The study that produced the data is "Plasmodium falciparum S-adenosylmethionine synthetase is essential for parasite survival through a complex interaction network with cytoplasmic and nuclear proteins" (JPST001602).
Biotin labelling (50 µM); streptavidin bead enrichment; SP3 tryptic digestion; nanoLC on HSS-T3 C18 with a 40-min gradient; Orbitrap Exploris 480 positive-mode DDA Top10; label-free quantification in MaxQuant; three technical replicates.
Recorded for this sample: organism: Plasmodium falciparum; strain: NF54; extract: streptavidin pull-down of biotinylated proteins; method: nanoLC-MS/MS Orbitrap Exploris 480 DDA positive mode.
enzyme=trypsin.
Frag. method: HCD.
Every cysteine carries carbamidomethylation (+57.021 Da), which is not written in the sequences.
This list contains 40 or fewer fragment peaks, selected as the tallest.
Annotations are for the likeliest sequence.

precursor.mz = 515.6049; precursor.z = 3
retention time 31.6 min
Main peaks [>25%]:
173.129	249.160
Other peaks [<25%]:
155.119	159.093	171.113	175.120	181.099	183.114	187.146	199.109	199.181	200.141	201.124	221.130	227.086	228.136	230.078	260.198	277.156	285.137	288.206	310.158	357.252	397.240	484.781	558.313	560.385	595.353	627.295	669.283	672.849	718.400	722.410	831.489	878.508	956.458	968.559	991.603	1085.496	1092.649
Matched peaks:
173.129: a2
260.198: y2
201.124: b2
831.489: y7
672.849: y11^2
718.400: y6
230.078: internal ND
968.559: y8
484.781: y8^2
558.313: y9^2
285.137: internal FH
183.114: b2-H2O
Peptide matches:
1) TVNDFHLSLEEIK - 0.99
Modifications: none
Monoisotopic mass: 1543.7882 Da
Share of listed intensity explained: 51%
Bond coverage: 6 of 12
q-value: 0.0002
Stretches of unproven order: T1-V2, N3-D4, S8-E11, I12-K13